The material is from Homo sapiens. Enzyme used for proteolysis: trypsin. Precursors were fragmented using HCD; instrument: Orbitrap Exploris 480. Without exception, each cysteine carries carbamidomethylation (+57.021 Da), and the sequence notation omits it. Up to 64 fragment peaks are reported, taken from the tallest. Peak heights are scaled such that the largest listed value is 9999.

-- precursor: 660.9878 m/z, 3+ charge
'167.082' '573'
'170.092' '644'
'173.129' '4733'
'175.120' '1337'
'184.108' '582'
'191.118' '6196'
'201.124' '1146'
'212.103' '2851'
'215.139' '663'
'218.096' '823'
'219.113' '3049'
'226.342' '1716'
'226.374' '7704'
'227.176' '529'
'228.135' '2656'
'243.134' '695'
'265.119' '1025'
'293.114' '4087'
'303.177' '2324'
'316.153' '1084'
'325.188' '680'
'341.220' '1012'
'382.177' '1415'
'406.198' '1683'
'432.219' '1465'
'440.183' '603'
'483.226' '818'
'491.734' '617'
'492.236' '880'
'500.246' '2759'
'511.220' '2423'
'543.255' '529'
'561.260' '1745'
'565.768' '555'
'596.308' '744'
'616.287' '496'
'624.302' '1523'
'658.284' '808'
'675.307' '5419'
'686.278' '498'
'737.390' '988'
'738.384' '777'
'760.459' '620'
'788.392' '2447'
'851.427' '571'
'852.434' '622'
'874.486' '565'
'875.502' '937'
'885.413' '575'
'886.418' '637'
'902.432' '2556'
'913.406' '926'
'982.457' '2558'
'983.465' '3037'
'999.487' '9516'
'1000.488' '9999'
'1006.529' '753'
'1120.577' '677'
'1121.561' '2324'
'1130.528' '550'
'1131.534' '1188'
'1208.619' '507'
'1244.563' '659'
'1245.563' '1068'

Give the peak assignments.
y1 = 175.120; int. PN-CO = 184.108; a2 = 191.118; int. PN = 212.103; int. EI-CO = 215.139; b2 = 219.113; int. IL = 227.176; int. LN = 228.135; int. EI = 243.134; int. YE-CO = 265.119; int. YE = 293.114; y2 = 303.177; int. PNL = 325.188; int. ILN = 341.220; b3 = 382.177; int. YEI = 406.198; y3 = 432.219; int. FYE = 440.183; a4 = 483.226; y8-NH3++ = 491.734; y8++ = 500.246; b4 = 511.220; y4-H2O = 543.255; y4 = 561.260; y9++ = 565.768; a5 = 596.308; b5 = 624.302; y5-NH3 = 658.284; y5 = 675.307; b6 = 737.390; y6 = 788.392; b7 = 851.427; b7 M+1 = 852.434; y7-NH3 = 885.413; y7-NH3 M+1 = 886.418; y7 = 902.432; y8 = 999.487; y8 M+1 = 1000.488; y9 = 1130.528; y10 = 1244.563

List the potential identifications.
* AFYEILNMPNLNEEQR (0.99)